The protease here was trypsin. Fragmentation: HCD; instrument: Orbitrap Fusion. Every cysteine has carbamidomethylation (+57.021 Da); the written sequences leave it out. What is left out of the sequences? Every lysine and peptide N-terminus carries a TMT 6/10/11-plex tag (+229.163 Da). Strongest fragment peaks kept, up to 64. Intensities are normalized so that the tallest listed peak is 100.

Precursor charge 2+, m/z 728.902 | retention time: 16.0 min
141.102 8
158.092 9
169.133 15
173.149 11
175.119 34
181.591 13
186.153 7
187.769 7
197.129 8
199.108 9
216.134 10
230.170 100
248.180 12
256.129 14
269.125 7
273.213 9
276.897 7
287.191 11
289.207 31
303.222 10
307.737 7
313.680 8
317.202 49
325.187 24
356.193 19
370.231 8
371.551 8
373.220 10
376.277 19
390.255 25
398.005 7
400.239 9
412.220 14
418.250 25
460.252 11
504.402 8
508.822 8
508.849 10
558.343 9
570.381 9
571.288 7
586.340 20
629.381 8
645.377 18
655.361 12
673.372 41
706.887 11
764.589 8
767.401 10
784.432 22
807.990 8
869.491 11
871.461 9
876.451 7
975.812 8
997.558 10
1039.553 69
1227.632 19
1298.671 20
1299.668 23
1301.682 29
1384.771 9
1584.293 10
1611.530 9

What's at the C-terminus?
The residue is arginine (R).

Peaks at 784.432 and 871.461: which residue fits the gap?
Measured gap 87.029 versus residue mass 87.032: a match to serine (S).

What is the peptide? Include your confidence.
STPASPVQSPTR
Assignment confidence: near certain, 99%

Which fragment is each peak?
175.119 (y1) | 373.220 (y3) | 460.252 (y4) | 784.432 (y7) | 871.461 (y8) | 1039.553 (y10) | 317.202 (b1) | 418.250 (b2) | 586.340 (b4) | 673.372 (b5) | 869.491 (b7) | 997.558 (b8) | 158.092 (y1-NH3) | 356.193 (y3-NH3) | 571.288 (y5-NH3) | 767.401 (y7-NH3) | 400.239 (b2-H2O) | 655.361 (b5-H2O) | 289.207 (a1) | 390.255 (a2) | 558.343 (a4) | 645.377 (a5) | 169.133 (PV-CO internal) | 197.129 (PV internal) | 199.108 (TP internal) | 256.129 (PAS internal) | 325.187 (PVQ internal) | 412.220 (SPVQ internal) | 230.170 (whole tag)

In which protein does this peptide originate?
Beta-adducin (Add2, Q05764), residues 598 to 609.

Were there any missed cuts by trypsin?
The peptide contains none.

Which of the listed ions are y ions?
y1, y3, y4, y7, y8 and y10.

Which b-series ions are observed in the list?
b1, b2, b4, b5, b7 and b8.